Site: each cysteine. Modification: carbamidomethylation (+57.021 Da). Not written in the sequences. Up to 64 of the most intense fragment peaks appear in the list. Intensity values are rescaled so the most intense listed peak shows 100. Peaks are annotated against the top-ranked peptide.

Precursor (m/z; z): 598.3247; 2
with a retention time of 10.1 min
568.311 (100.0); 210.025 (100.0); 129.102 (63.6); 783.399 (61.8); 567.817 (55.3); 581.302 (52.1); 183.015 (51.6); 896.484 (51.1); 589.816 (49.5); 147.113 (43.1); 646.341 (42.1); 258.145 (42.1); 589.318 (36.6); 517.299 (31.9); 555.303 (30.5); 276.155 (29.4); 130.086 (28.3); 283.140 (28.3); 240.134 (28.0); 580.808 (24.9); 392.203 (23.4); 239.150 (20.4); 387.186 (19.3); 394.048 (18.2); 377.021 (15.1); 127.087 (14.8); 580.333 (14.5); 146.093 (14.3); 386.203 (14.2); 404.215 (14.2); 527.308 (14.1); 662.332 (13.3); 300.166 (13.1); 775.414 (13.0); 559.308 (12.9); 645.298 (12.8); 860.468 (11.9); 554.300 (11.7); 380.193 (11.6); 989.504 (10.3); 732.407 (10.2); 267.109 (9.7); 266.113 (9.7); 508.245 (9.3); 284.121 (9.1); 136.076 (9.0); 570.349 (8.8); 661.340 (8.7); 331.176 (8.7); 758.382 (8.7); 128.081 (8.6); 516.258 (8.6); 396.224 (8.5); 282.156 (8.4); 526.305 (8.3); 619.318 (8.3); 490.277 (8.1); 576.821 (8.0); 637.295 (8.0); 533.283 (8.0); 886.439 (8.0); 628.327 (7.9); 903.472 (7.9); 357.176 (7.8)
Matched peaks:
y1-H2O: 129.102
y1-NH3: 130.086
y1: 147.113
y2-H2O: 258.145
internal-HE: 267.109
y2: 276.155
b2-H2O: 282.156
b2-NH3: 283.140
b2: 300.166
b5-H2O++: 331.176
internal-LHE: 380.193
y3-H2O: 386.203
y3-NH3: 387.186
y6++: 392.203
b3-NH3: 396.224
y3: 404.215
y4: 517.299
b4-NH3: 533.283
precursor-H2O++: 589.318
precursor-NH3++: 589.816
y5-H2O: 628.327
y5: 646.341
b5-H2O: 661.340
b5-NH3: 662.332
b6-NH3: 775.414
y6: 783.399
y7: 896.484
b7-NH3: 903.472
Rank 1: QK[Carbamyl]LHELQEK, 70%; [Carbamyl]-QKLHELQEK, 20%
Protein's organism: Homo sapiens
Measured neutral mass: 1194.635 Da

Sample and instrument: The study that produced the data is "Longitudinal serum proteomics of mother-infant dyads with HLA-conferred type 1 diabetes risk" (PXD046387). The sample under study is from Homo sapiens. Experimental condition: material: serum; clinical group: HLA-conferred type 1 diabetes risk; time: time of delivery. Peptides were produced with trypsin as the protease. The peptide ions were fragmented by HCD; the mass spectrometer was Q Exactive HF.